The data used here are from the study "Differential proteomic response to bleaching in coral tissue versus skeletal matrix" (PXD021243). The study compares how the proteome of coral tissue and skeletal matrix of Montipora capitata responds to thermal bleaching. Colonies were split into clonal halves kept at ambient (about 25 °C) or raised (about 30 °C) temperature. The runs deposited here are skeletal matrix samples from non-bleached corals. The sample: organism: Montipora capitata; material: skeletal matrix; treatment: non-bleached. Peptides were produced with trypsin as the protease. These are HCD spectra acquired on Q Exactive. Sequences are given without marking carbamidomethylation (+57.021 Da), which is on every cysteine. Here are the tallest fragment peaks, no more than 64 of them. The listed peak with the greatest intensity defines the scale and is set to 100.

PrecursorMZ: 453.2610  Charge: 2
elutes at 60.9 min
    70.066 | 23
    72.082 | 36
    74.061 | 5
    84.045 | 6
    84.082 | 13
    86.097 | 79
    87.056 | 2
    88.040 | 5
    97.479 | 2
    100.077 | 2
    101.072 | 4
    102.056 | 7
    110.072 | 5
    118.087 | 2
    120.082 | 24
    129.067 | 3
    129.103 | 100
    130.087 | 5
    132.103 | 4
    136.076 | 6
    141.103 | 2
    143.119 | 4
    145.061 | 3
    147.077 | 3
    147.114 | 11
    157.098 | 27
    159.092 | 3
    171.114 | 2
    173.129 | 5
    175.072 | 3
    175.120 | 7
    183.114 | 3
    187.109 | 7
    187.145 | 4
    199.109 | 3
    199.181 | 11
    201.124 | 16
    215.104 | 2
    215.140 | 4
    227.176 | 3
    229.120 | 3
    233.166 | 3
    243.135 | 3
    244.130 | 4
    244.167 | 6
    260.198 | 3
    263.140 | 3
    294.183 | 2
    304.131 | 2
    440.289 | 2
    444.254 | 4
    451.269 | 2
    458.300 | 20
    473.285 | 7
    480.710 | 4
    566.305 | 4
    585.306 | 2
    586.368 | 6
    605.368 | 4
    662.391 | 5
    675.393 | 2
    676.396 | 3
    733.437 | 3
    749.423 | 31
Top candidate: GVSGFPTLK
Confidence: 50%
Other possibilities: GVSGFPTIK (50%)
Precursor neutral mass: 904.507 Da
Ion assignments, assuming the first: 70.066 (imm P), 72.082 (imm V), 74.061 (imm T), 84.082 (imm K-NH3), 86.097 (imm L/I), 120.082 (imm F), 129.103 (a2), 130.087 (y1-NH3), 145.061 (internal SG), 147.114 (y1), 157.098 (b2), 171.114 (internal PT-CO), 187.109 (internal VS), 187.145 (internal TL-CO), 199.109 (internal PT), 215.140 (internal TL), 244.130 (b3), 260.198 (y2), 294.183 (y5-H2O^2), 440.289 (y4-H2O), 444.254 (prec-H2O^2), 458.300 (y4), 605.368 (y5), 662.391 (y6), 749.423 (y7)